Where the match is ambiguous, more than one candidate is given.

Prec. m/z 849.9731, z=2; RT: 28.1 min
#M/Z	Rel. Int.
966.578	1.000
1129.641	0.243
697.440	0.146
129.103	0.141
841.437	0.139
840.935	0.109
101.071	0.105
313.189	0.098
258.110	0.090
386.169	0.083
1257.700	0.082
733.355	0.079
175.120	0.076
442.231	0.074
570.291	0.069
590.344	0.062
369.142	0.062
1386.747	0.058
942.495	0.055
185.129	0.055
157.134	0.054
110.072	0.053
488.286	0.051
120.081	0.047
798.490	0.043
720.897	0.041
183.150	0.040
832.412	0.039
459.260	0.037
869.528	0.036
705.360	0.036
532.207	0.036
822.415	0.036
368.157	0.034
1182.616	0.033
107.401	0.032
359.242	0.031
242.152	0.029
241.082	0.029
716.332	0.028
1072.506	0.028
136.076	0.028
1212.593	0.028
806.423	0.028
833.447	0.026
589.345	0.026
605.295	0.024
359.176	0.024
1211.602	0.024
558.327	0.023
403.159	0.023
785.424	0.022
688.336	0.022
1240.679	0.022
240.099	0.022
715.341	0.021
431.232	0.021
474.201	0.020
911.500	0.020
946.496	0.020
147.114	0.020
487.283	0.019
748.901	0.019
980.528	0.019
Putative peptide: ALQEQYPATPAAVLAR, 0.90
Modifications: none
Chemical formula: C76H123N21O23
Theoretical neutral mass: 1697.9101 Da
Precursor mass error: +12.7 ppm
Cleavages seen: 10 of 15
Protein match: TPR domain protein (DVU_2070, Q72AC7)
Location: 236-251
Protein's organism: Nitratidesulfovibrio vulgaris
Observed mass: 1697.932 Da
Order not fixed by the main ion series: A1-L2, P10-V13, L14-A15
Ions assigned: 175.120 y1, 359.242 y3, 697.440 y7, 798.490 y8, 869.528 y9, 966.578 y10, 1129.641 y11, 1257.700 y12, 1386.747 y13, 185.129 b2, 313.189 b3, 442.231 b4, 570.291 b5, 733.355 b6, 1240.679 y12-NH3, 748.901 y14-H2O++, 715.341 b6-H2O, 716.332 b6-NH3, 157.134 a2, 705.360 a6, 240.099 internal-QE-H2O, 242.152 internal-LQ, 258.110 internal-QE, 368.157 internal-QEQ-H2O, 386.169 internal-QEQ, 101.071 imm. Q, 136.076 imm. Y

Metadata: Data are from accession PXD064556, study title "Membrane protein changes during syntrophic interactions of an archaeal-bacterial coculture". Species listed for the study: Nitratidesulfovibrio vulgaris str. Hildenborough and Methanococcus maripaludis S2. Conditions of this sample: material: whole cells; medium: CCMA medium, anaerobic, 37 °C; time: stationary phase. Protease used: trypsin. Note that the data were acquired on Orbitrap Exploris 480 with HCD fragmentation.